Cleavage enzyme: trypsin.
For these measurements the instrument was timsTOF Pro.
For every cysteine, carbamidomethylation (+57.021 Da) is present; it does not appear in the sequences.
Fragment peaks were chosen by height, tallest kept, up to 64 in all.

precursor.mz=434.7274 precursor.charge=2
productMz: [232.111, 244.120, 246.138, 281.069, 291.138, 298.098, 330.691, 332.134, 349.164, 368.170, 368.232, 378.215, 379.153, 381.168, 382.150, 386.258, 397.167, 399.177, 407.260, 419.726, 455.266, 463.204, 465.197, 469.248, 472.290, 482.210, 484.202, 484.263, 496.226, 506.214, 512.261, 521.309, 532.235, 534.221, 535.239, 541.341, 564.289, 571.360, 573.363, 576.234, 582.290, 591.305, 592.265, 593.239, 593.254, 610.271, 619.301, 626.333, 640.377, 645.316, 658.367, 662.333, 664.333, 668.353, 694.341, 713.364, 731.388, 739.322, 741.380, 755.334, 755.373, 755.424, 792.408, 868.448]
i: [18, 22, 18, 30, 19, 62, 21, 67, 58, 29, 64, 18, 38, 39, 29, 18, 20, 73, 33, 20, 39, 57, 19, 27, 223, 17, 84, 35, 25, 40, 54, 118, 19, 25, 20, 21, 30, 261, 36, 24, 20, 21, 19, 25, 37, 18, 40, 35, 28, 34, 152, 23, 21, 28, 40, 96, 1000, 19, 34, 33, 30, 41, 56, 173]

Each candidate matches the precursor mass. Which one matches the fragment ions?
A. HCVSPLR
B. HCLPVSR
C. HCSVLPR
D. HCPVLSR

HCVSPLR, candidate A. Matched b and y ion counts: 7 for A, 4 for B, 5 for C and 4 for D.

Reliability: firm
Peak labels: y4 = 472.290, y5 = 571.360, y6 = 731.388, b2 = 298.098, b3 = 397.167, b4 = 484.202, b6 = 694.341, y3-NH3 = 368.232, y4-NH3 = 455.266, b3-H2O = 379.153, parent = 868.448